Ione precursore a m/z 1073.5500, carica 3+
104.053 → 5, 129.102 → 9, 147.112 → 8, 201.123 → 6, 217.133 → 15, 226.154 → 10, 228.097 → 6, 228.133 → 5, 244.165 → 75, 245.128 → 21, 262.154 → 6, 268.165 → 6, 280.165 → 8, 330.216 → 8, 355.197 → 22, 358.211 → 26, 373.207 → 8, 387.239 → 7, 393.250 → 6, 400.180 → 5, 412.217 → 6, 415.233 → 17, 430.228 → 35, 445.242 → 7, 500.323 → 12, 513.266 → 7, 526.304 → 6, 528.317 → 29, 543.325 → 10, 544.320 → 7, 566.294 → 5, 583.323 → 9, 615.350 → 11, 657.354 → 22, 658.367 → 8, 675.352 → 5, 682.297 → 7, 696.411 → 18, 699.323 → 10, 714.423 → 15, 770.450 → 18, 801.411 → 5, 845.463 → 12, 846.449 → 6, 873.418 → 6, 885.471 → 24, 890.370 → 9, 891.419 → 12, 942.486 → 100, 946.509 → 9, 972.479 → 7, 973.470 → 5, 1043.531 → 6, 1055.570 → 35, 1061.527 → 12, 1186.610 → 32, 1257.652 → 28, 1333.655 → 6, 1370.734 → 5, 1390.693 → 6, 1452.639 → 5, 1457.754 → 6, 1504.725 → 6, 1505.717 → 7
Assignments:
942.486	y9
244.165	y2
430.228	y4
1055.570	y10
1186.610	y11
528.317	b5
1257.652	y12
358.211	int. LPF
885.471	y8
355.197	y3-H2O
657.354	y6
245.128	int. PF
696.411	b7-H2O
770.450	y7
415.233	b4
217.133	int. PF-CO
714.423	b7
500.323	a5
845.463	b8
1061.527	b10
615.350	b6
226.154	y2-H2O
129.102	y1-H2O
946.509	b9
147.112	y1
373.207	y3
1505.717	b15 isotope
445.242	int. PFIS
387.239	a4
268.165	b3
1504.725	b15
1457.754	y14
412.217	y4-H2O
1043.531	b10-H2O
201.123	int. IS
1370.734	y13
228.133	int. IN
104.053	imm. M
675.352	int. PFISVM
400.180	int. GDIN
Sequence: GLPFISVMTDPTMGGVSASLAMLGDINIGEPK 90%
PTMs: none | Calculated monoisotopic mass: 3217.6073 Da | Mass error: +6.5 ppm | Cleavages seen: 22 of 31 | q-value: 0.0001 | Organism: Vibrio cholerae | Stretches of unproven order: G1-P3, P11-G15, V16-A18, N27-I28

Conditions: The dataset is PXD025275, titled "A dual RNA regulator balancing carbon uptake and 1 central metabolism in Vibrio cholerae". The sample is from Vibrio cholerae O1 biovar El Tor str. N16961. Recorded for this sample: material: cell lysate immunoprecipitate; genotype: wild type with SPA-tagged vcdP over-expression plasmid; treatment: anti-FLAG pull-down; medium: LB; time: mid-log phase. For digestion, trypsin was used. Recorded with HCD fragmentation (instrument: Q Exactive Plus).